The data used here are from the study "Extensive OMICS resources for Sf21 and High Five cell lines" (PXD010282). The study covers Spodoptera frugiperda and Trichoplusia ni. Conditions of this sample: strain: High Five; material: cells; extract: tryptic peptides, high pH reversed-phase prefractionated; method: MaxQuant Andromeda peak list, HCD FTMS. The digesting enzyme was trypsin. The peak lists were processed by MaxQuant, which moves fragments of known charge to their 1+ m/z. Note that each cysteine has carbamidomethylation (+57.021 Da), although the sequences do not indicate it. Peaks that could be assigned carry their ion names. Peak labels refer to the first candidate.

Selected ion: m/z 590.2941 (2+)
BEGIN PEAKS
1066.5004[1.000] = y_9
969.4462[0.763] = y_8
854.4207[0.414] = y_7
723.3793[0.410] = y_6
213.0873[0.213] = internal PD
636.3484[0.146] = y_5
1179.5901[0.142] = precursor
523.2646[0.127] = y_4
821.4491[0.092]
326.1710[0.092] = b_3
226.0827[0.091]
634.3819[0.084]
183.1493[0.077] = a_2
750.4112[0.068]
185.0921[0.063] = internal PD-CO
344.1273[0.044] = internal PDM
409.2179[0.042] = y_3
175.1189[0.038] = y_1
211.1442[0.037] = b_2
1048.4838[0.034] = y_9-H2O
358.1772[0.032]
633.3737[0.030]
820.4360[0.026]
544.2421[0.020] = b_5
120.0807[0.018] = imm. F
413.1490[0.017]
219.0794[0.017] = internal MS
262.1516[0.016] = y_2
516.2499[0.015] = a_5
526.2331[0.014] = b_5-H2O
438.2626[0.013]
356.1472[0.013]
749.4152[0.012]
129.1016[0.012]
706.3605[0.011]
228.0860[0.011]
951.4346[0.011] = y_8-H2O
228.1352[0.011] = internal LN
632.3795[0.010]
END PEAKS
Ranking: {"LPDMSLNFSR": "firm"}
Monoisotopic mass: 1178.5754 Da; Bond coverage: 9 of 9; Stretches of unproven order: none